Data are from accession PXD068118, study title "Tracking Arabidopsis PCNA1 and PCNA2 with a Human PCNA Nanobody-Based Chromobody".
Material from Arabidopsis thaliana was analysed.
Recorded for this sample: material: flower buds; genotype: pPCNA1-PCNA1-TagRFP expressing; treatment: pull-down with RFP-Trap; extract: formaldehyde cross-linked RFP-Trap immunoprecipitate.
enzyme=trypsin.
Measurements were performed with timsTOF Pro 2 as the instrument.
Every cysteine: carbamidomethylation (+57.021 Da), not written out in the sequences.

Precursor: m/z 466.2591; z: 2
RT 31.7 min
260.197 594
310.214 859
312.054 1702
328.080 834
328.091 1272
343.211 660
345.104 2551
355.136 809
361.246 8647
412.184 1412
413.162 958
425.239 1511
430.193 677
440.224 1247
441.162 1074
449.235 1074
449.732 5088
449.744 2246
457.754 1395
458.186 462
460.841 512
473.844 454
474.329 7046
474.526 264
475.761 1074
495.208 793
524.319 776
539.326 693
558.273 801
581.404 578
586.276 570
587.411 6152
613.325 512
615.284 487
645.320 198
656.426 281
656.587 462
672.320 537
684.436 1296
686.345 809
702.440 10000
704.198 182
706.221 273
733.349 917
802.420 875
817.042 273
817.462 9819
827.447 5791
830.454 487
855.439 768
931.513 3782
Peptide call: NDDIITIK
Est. probability: 99%
Runners-up: -
Matched intensity: 58%
Fragment assignments: 260.197 = y2; 328.080 = b3-NH3; 343.211 = y6-NH3 2+; 345.104 = b3; 361.246 = y3; 430.193 = a4; 441.162 = b4-NH3; 458.186 = b4; 474.329 = y4; 587.411 = y5; 672.320 = b6; 684.436 = y6-H2O; 702.440 = y6; 817.462 = y7; 931.513 = parent